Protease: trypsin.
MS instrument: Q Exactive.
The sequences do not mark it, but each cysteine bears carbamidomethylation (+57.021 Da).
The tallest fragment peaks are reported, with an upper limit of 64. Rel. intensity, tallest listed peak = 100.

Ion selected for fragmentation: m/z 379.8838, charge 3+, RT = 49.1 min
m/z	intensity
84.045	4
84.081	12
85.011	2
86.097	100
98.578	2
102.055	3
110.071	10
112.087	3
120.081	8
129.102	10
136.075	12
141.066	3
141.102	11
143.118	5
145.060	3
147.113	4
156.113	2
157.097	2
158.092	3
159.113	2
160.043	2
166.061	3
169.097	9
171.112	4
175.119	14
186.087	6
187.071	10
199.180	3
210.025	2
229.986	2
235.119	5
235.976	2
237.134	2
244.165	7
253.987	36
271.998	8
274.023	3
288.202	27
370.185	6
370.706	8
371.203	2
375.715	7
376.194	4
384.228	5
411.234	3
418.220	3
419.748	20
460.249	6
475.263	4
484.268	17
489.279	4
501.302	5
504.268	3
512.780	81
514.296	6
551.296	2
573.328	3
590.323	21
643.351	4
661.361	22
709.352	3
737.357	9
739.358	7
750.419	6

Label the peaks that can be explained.
y1 at 175.12, y2 at 288.20, y4 at 514.30, y6++ at 384.23, y7++ at 419.75, y8++ at 484.27, y9++ at 512.78, b2 at 171.11, y1-NH3 at 158.09, y6-NH3 at 750.42, y6-NH3++ at 375.72, y7-NH3++ at 411.23, y8-H2O++ at 475.26, y9-NH3++ at 504.27, a2 at 143.12, int AP-CO at 141.10, int AP at 169.10, int GE at 187.07, imm. E-H2O at 84.05, imm. L/I at 86.10, imm. E at 102.06, imm. R-NH3 at 112.09

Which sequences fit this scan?
  LGEAPRPELR (99%)

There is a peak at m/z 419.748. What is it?
The signal at m/z 419.748 corresponds to y7++, namely the last 7 residues (APRPELR), charge 2+.

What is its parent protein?
Putative UDP-arabinose 4-epimerase 4 (At5g44480, Q9FI17), residues 283 to 292; number of other genes with the same peptide: 5.

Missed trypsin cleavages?
No.

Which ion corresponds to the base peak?
The identity of the m/z 86.097 peak is imm. L/I: the immonium ion of leucine or isoleucine.